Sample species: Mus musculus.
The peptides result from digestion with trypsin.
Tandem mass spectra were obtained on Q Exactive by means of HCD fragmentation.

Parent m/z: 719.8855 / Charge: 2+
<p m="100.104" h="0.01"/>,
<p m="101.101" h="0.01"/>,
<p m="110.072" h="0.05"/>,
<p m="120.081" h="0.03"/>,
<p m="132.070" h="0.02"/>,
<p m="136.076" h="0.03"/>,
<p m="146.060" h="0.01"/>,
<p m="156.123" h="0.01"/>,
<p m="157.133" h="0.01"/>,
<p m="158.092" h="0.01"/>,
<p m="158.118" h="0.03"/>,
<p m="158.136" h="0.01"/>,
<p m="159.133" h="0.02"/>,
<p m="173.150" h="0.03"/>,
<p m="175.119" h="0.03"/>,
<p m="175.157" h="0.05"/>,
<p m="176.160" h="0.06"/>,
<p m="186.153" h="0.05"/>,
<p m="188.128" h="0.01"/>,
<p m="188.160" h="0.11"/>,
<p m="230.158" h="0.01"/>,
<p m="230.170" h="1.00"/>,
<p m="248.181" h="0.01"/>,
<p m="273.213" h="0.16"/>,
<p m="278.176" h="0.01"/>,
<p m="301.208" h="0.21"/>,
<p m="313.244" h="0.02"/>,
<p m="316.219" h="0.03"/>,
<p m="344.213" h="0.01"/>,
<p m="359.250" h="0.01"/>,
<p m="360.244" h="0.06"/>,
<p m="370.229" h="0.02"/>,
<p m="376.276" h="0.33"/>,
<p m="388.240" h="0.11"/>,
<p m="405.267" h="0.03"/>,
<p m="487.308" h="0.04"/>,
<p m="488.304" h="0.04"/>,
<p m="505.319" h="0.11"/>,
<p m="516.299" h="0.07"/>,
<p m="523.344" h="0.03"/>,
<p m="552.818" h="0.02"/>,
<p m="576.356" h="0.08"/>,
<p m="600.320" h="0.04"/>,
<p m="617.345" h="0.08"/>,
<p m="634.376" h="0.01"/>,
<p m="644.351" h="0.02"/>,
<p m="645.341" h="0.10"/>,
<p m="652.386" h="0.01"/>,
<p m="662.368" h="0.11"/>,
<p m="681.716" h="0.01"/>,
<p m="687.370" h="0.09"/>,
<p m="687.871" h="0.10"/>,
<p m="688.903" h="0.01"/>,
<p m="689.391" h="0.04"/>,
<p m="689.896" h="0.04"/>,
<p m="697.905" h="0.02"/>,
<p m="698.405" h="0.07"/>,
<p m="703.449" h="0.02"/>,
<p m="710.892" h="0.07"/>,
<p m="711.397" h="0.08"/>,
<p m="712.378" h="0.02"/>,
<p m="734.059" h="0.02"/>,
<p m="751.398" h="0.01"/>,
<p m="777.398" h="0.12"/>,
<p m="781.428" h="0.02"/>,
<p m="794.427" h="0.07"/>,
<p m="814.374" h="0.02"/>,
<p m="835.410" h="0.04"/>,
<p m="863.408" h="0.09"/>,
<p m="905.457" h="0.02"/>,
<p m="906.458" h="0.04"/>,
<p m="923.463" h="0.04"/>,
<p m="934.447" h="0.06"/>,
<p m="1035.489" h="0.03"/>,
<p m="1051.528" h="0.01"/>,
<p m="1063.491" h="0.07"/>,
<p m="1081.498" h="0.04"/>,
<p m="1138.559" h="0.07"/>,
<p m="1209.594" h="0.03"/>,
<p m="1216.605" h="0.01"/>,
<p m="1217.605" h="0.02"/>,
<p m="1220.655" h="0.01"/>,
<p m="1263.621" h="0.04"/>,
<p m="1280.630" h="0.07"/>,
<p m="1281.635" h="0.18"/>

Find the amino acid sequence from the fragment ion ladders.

The precursor, m/z 719.8855 with charge state 2+, has neutral mass 1437.756 Da.

Series: y; read from: C-terminus; start: water plus a proton (19.018):
y1 376.276: +357.258 = K(+229.16)
y2 505.319: +129.043 = E
y3 576.356: +71.037 = A
y(n) 794.427: +218.071 = a gap consistent with A + M(+15.99), or M + S
y(n) 923.463: +129.036 = E
y(n) 1051.528: +128.065 = Q
y(n) 1138.559: +87.031 = S
Step from the last y ion to MH+: 300.20 = A with the terminal +229.16

Starting from a proton (1.007), the b series reads from the N-terminus:
b1 301.208: +300.201 = A with the terminal +229.16
b2 388.240: +87.032 = S
b3 516.299: +128.059 = Q
b4 645.341: +129.042 = E
b(n) 863.408: +218.067 = a gap consistent with A + M(+15.99), or M + S
b(n) 934.447: +71.039 = A
b(n) 1063.491: +129.044 = E
Subtracting water and the last b ion from MH+: 357.26 = K(+229.16)

These steps get as far as [TMT6plex]-ASQE[218.067 Da]AEK[TMT6plex], leaving the gaps open.

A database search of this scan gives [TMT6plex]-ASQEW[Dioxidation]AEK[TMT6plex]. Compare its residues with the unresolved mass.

218.067 Da is W[Dioxidation], whose residues add up to 218.069.
Its calculated mass is 1437.751 Da, and the precursor gives 1437.756.

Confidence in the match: 90%
Matched peaks: whole tag 230.170 | a1 273.213 | b1 301.208 | y1-NH3 359.250 | a2 360.244 | b2-H2O 370.229 | y1 376.276 | b2 388.240 | y2-H2O 487.308 | a3 488.304 | y2 505.319 | b3 516.299 | y3 576.356 | a4 617.345 | b4 645.341 | y4-NH3 777.398 | y4 794.427 | a5 835.410 | b5 863.408 | y5-H2O 905.457 | a6 906.458 | y5 923.463 | b6 934.447 | a7 1035.489 | y6 1051.528 | b7 1063.491 | y7 1138.559